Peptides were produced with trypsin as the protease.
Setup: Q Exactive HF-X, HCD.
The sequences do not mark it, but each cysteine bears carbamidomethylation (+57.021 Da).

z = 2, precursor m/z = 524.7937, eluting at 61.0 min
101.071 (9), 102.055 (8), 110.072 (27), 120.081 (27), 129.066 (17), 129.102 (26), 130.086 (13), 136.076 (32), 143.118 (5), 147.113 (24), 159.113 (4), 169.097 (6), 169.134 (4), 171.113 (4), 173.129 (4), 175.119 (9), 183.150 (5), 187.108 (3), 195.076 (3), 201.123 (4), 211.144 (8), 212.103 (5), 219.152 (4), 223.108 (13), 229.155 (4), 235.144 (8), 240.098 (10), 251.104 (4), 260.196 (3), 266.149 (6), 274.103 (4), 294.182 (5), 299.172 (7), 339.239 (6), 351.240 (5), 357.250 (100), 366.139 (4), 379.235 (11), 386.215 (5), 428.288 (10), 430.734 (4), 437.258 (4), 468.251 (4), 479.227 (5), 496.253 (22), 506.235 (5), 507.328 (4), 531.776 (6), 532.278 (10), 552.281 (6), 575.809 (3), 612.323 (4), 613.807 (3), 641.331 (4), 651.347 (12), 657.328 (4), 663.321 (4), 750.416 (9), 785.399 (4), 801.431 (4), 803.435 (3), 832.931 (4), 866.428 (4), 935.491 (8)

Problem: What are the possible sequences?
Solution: LGQVVDYVR (0.99)

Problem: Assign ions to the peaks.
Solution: 175.12 y1, 552.28 y4, 651.35 y5, 750.42 y6, 935.49 y8, 468.25 y8^2, 171.11 b2, 299.17 b3, 430.73 y7-18^2, 143.12 a2, 101.07 immonium Q, 136.08 immonium Y

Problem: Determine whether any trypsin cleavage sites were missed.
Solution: No site was missed.